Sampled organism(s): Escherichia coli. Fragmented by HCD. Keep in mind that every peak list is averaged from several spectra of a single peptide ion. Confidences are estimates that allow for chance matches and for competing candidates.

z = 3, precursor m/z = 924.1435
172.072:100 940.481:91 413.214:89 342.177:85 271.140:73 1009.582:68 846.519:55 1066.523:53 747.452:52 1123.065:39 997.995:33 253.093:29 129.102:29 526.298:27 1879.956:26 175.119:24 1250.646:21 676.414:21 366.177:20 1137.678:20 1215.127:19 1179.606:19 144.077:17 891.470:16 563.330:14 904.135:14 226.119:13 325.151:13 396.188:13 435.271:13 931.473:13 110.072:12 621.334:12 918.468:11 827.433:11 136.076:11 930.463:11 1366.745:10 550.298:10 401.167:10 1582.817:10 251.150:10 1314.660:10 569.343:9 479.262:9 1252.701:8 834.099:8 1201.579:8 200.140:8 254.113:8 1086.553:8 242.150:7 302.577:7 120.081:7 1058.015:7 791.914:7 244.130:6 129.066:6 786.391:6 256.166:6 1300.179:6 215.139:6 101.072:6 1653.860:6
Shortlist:
1. [+43.0058]-QVAAILHDPEASENDKYVALQFLR, probability 99%
Elemental formula: C123H192N34O39; Matched intensity: 89%; Backbone bonds with an ion: 20 of 23; Protein: Fumarate hydratase class I, anaerobic (fumB, P14407); Protein's organism: Escherichia coli; Residues whose order the peaks leave open: P9-E10, S12-E13, F22-L23
Annotated peaks:
- immonium Q, 101.072
- immonium H, 110.072
- immonium F, 120.081
- immonium Y, 136.076
- a1, 144.077
- b1, 172.072
- y1, 175.119
- internal LQ, 242.150
- internal DK, 244.130
- internal LH, 251.150
- internal HD, 253.093
- b2-NH3, 254.113
- internal AAI, 256.166
- b2, 271.140
- b3-NH3, 325.151
- b3, 342.177
- internal LHD, 366.177
- b4-NH3, 396.188
- b4, 413.214
- y3, 435.271
- internal ILHD, 479.262
- b5, 526.298
- y4, 563.330
- y9++, 569.343
- y5, 676.414
- y6, 747.452
- y13++, 791.914
- y14++, 827.433
- y22+++, 834.099
- y7, 846.519
- b8, 891.470
- precursor-NH3+++, 918.468
- y16-H2O++, 931.473
- y16++, 940.481
- y17++, 997.995
- y8, 1009.582
- y18-NH3++, 1058.015
- y18++, 1066.523
- y19++, 1123.065
- y9, 1137.678
- y20++, 1179.606
- y21++, 1215.127
- y22++, 1250.646
- y10, 1252.701
- y23++, 1300.179
- y11, 1366.745
- y13, 1582.817
- y14, 1653.860
- y16, 1879.956